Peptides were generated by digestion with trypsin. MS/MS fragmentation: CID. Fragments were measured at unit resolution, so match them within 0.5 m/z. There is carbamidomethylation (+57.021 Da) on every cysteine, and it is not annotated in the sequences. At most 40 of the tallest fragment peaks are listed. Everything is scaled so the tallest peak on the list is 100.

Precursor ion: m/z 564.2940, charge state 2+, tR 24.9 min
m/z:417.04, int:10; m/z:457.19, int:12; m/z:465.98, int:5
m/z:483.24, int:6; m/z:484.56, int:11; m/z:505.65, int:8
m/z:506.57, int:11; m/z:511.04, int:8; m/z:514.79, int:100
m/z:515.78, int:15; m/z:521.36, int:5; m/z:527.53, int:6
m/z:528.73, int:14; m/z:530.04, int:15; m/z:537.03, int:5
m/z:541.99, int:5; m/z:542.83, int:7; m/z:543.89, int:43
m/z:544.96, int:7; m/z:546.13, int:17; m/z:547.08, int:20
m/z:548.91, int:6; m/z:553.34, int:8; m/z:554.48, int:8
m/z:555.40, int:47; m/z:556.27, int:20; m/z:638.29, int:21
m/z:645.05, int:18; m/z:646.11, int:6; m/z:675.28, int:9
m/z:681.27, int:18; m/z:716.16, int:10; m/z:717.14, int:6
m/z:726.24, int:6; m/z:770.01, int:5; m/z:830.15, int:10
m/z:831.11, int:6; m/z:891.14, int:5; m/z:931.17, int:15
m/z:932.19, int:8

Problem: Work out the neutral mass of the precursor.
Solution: Mass (neutral) 1126.573 Da, computed as (m/z − 1.00728) × 2.

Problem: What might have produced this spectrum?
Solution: VPTNADINAGR
Probability correct: 99%

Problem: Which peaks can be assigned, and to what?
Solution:
417.04 → y4
457.19 → y9-18^2+
514.79 → y10^2+
530.04 → y5
555.40 → p-18^2+
645.05 → y6
646.11 → y6 iso1
716.16 → y7
717.14 → y7 iso1
830.15 → y8
831.11 → y8 iso1
931.17 → y9
932.19 → y9 iso1